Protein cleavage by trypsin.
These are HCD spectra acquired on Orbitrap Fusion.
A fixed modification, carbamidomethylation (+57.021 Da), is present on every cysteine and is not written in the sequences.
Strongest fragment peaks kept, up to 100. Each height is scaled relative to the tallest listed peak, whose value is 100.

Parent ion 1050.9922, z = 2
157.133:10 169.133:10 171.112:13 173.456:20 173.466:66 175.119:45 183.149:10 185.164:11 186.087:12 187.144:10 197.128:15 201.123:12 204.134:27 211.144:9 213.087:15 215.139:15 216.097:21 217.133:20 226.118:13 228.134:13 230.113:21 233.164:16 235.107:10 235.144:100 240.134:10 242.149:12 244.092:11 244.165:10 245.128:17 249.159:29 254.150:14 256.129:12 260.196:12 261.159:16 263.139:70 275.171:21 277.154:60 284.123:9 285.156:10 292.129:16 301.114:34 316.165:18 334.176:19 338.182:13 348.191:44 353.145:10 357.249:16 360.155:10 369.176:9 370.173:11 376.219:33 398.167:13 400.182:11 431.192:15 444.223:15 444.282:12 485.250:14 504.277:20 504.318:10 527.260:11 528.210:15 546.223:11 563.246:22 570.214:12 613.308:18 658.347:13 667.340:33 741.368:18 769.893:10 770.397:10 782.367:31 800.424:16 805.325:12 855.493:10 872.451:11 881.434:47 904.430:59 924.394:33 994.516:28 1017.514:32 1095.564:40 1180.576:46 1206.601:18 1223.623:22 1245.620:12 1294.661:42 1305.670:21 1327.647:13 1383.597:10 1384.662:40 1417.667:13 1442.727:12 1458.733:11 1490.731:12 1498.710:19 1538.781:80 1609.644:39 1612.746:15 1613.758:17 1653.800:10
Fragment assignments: 904.430 = y6 | 1180.576 = y8 | 175.119 = y1 | 1384.662 = y10 | 1017.514 = y7 | 1498.710 = y11 | 613.308 = y4 | 741.368 = y5 | 1613.758 = y12 M+1 | 1612.746 = y12 | 485.250 = y3 | 1327.647 = y9 | 338.182 = y2 | 256.129 = b3-H2O | 370.173 = b4-H2O
Best candidate: ATTNTNNGFYIYQQFYR (almost certain)
Elemental formula: C96H133N25O29
Calculated mass: 2099.9701 Da
Explained intensity: 18%
Bonds covered: 12 of 16
Peptide ends: one end was not made by the enzyme
Residues whose order the peaks leave open: A1-T5